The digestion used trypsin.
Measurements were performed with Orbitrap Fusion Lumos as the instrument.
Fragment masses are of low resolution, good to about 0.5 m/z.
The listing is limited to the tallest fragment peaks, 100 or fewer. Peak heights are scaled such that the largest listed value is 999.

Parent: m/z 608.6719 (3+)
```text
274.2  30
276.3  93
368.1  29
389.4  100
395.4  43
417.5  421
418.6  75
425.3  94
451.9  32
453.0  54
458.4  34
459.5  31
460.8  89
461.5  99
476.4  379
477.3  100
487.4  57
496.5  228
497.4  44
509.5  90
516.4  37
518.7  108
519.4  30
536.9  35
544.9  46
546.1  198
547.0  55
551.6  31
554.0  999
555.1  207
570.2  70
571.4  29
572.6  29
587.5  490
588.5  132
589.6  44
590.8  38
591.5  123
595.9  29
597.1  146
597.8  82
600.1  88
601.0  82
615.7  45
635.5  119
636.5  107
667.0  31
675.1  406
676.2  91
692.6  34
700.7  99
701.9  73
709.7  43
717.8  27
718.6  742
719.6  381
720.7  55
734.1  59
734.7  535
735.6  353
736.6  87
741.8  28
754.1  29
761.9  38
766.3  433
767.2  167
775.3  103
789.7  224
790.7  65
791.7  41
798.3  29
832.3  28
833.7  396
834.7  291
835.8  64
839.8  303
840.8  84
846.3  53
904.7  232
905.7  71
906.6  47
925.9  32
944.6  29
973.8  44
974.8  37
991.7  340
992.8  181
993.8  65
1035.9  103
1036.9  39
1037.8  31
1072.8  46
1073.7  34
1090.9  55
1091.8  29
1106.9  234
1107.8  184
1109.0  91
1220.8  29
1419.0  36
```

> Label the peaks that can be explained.
276.3 y2, 389.4 y3, 476.4 y4, 718.6 y6, 789.7 y7, 904.7 y8, 453.0 y8^2, 991.7 y9, 496.5 y9^2, 546.1 y10^2, 425.3 b4, 635.5 b6, 734.7 b7, 833.7 b8, 417.5 b8^2, 460.8 b9^2, 1035.9 b10, 518.7 b10^2, 1106.9 b11, 554.0 b11^2, 675.1 b13^2, 775.3 b15^2, 839.8 b16^2, 1072.8 y10-H2O, 509.5 b10-H2O^2, 766.3 b15-H2O^2, 700.7 y13^2 or y6-H2O, 477.3 y4+i, 719.6 y6+i, 790.7 y7+i, 905.7 y8+i, 992.8 y9+i, 1036.9 b10+i, 1107.8 b11+i

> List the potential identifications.
VPEVPLVVSDALESIEK (near certain)